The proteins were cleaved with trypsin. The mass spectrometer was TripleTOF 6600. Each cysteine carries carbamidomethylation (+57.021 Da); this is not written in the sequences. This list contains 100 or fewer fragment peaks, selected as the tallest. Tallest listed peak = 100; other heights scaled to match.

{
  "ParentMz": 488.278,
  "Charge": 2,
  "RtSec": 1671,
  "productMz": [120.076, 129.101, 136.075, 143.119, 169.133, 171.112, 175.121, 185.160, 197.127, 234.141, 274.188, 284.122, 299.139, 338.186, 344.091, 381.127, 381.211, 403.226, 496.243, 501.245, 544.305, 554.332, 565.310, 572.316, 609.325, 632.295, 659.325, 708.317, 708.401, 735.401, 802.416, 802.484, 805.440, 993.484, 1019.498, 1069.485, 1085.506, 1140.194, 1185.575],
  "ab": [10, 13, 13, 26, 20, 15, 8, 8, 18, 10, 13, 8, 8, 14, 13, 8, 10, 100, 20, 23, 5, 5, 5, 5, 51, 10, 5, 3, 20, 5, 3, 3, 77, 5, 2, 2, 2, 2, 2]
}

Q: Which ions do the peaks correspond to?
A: y2 +SK = 234.141, y3 +F = 381.211, y4 +D = 496.243, y5 +I = 609.325, y6 +V = 708.401, y7 +P = 805.440, y7(2+) = 403.226, b2 +AV = 171.112, y1-H2O = 129.101, a2 = 143.119, VP-CO internal = 169.133, VP internal = 197.127

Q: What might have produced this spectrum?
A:
1) AVPVIDFSK, 0.99

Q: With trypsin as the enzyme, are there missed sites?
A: No site was missed.